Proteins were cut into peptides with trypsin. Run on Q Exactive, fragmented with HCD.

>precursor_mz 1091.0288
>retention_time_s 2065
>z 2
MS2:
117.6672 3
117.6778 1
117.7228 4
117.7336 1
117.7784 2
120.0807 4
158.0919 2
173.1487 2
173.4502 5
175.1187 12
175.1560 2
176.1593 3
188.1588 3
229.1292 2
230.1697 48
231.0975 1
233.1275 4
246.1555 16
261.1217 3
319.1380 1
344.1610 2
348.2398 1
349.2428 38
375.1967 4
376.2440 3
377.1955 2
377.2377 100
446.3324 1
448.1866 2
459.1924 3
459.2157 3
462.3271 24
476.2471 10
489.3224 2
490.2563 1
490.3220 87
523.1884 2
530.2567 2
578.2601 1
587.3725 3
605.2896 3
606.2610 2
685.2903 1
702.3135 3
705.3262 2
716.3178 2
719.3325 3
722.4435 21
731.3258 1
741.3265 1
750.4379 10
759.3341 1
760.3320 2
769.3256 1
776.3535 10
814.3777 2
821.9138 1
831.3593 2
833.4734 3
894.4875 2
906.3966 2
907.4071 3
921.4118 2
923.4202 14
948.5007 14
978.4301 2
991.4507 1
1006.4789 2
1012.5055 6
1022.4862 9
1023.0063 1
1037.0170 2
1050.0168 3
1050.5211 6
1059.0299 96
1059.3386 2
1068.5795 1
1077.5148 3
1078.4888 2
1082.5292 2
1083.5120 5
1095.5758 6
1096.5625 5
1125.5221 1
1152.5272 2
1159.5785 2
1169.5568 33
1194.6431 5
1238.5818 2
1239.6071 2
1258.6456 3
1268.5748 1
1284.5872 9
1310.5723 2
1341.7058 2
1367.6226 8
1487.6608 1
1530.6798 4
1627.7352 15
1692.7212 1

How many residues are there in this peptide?
16 residues.

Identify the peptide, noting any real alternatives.
(+229.16)-FLPYM(+15.99)DFVFGNETEAR
ID confidence: 0.99

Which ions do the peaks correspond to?
175.1187	y(1) +R
246.1555	y(2) +A
375.1967	y(3) +E
476.2471	y(4) +T
605.2896	y(5) +E
719.3325	y(6) +N
776.3535	y(7) +G
923.4202	y(8) +F
1022.4862	y(9) +V
1169.5568	y(10) +F
1284.5872	y(11) +D
716.3178	y(12)++ +M(+15.99)
377.2377	b(1) +(+229.16)-F
490.3220	b(2) +L
587.3725	b(3) +P
750.4379	b(4) +Y
1012.5055	b(6) +M(+15.99)D
1159.5785	b(7) +F
1258.6456	b(8) +V
158.0919	y(1)-NH3
229.1292	y(2)-NH3
459.2157	y(4)-NH3
702.3135	y(6)-NH3
759.3341	y(7)-NH3
906.3966	y(8)-NH3
1152.5272	y(10)-NH3
1367.6226	y(12)-CH4SO
1530.6798	y(13)-CH4SO
1627.7352	y(14)-CH4SO
833.4734	b(5)-CH4SO
948.5007	b(6)-CH4SO
1095.5758	b(7)-CH4SO
1194.6431	b(8)-CH4SO
1341.7058	b(9)-CH4SO
349.2428	a(1)
462.3271	a(2)
722.4435	a(4)
1059.0299	prec-CH4SO++
1082.5292	prec-NH3++
231.0975	int ET
233.1275	int PY-CO
261.1217	int PY
319.1380	int FGN
523.1884	int PYM(+15.99)D
769.3256	int PYM(+15.99)DFV
120.0807	imm(F)
230.1697	whole tag